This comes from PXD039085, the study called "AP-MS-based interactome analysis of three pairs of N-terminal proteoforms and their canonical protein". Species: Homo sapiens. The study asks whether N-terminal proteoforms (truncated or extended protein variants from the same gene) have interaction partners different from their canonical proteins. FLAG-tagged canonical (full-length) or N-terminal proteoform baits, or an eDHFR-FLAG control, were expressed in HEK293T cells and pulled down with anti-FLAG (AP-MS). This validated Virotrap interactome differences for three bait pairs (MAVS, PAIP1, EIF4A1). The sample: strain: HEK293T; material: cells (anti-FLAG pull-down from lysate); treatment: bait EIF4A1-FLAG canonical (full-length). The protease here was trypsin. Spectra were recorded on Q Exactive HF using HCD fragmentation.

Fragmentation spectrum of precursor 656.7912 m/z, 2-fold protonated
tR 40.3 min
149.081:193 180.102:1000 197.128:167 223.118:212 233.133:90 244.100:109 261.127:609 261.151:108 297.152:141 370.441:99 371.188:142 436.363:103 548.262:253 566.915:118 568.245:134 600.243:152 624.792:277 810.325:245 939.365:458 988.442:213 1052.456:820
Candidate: LM[Oxidation]IEM[Oxidation]DGTENK, 99%
Theoretical neutral mass: 1311.5687 Da
Precursor error: -0.6 ppm
Matched intensity: 54%
Cleavages seen: 6 of 10
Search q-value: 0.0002
Source protein: Alpha-enolase (ENO1, P06733)
Location: 93-103
Species: Homo sapiens
Neutral mass: 1311.568 Da
Order not fixed by the main ion series: M5-D6, G7-E9, N10-K11
Peak assignments:
261.151 → y2 +NK
548.262 → y5 +GTE
810.325 → y7 +M[Oxidation]D
939.365 → y8 +E
1052.456 → y9 +I
600.243 → y10^2 +M[Oxidation]
261.127 → b2 +LM[Oxidation]
568.245 → y10-CH4SO^2
197.128 → b2-CH4SO
233.133 → a2